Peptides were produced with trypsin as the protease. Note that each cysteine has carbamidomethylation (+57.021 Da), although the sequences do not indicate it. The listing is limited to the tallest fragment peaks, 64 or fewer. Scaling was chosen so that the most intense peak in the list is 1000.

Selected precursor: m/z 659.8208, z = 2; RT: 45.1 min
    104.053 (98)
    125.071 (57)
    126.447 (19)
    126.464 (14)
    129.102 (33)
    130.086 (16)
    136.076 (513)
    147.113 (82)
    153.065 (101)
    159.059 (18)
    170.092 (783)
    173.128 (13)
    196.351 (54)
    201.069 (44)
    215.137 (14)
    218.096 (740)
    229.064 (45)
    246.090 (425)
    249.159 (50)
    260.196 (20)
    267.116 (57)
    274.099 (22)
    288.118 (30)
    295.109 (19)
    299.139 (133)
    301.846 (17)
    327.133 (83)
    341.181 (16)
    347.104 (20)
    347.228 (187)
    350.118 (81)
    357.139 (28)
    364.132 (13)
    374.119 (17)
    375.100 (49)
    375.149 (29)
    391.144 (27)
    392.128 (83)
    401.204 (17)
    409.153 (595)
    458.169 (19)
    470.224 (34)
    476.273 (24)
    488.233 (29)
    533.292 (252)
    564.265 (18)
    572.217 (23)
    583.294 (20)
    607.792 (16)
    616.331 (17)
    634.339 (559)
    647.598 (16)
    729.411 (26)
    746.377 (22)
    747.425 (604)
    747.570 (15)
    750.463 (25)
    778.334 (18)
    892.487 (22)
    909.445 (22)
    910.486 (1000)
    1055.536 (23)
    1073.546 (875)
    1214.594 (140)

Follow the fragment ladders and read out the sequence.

In neutral form, the 2+ precursor at m/z 659.8208 has a mass of 1317.627 Da.

With water plus a proton (19.018) as the starting point, the y ladder from the C-terminus reads:
y1 147.113: +128.095 = K
y2 260.196: +113.083 = L/I
y3 347.228: +87.032 = S
y4 476.273: +129.045 = E
y5 533.292: +57.019 = G
y6 634.339: +101.047 = T
y7 747.425: +113.086 = L/I
y8 910.486: +163.061 = Y
y9 1073.546: +163.060 = Y
Spacing between the final y ion and MH+: 245.09 = a gap consistent with M + N

From the N-terminus, the b series, with one proton (1.007) as its origin:
b2 246.090: +245.083 = a gap consistent with M + N
b3 409.153: +163.063 = Y
b4 572.217: +163.064 = Y

Combined: {245.083}YYLTGESLK. These steps give only the mass of each gap. Mass does not tell L from I, so L stands for either.

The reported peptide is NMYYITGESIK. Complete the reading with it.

The gap of 245.083 is NM, calculated 245.083.
Whole peptide: calculated 1317.627 Da, measured 1317.627.

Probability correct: 99%
Fragment annotation: y1 +K at 147.113, y2 +I at 260.196, y3 +S at 347.228, y4 +E at 476.273, y5 +G at 533.292, y6 +T at 634.339, y7 +I at 747.425, y8 +Y at 910.486, y9 +Y at 1073.546, b2 +NM at 246.090, b3 +Y at 409.153, b4 +Y at 572.217, y1-H2O at 129.102, y1-NH3 at 130.086, y6-H2O at 616.331, y7-H2O at 729.411, y9-H2O at 1055.536, b2-NH3 at 229.064, b3-H2O at 391.144, b3-NH3 at 392.128, a2 at 218.096, internal IT at 215.137, internal MY-CO at 267.116, internal TGE at 288.118, internal MY at 295.109, internal YY-CO at 299.139, internal YY at 327.133, internal TGES at 375.149, internal ITGE at 401.204, imm M at 104.053, imm Y at 136.076